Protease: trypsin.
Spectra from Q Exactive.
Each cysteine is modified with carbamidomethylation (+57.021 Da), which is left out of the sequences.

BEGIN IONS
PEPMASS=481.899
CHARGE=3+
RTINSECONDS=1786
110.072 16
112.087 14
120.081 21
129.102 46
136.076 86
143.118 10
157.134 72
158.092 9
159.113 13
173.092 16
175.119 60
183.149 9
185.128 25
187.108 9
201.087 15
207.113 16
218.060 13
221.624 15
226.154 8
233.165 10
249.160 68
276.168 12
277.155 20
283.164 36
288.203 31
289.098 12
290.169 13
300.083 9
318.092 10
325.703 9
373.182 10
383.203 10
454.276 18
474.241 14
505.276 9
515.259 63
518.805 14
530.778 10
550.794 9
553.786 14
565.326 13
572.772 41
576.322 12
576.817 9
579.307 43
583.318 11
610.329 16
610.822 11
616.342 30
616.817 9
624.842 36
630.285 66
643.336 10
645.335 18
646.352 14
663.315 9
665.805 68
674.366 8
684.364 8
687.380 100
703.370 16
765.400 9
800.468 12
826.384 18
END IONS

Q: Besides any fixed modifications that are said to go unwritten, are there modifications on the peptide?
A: No, nothing to report.

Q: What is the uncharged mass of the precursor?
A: Taking the proton mass 1.00728 off the m/z and then multiplying by 3 gives 1442.675 Da.

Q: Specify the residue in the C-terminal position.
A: R = arginine.

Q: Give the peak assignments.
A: 175.119 y(1), 565.326 y(4), 283.164 y(4)²⁺, 515.259 y(8)²⁺, 572.772 y(9)²⁺, 630.285 y(10)²⁺, 665.805 y(11)²⁺, 185.128 b(2), 158.092 y(1)-NH3, 663.315 y(5)-NH3, 826.384 y(6)-NH3, 157.134 a(2), 300.083 int. DDS-H2O, 318.092 int. DDS, 112.087 imm. R-NH3, 136.076 imm. Y

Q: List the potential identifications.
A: LADDSVYDAYRR
Estimated confidence: very high, 99%

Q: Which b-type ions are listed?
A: b2.

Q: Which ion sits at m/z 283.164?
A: m/z 283.164 = y(4)²⁺; the last 4 residues (AYRR), charge 2+.

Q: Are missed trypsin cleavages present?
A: Uncut after R11; total 1.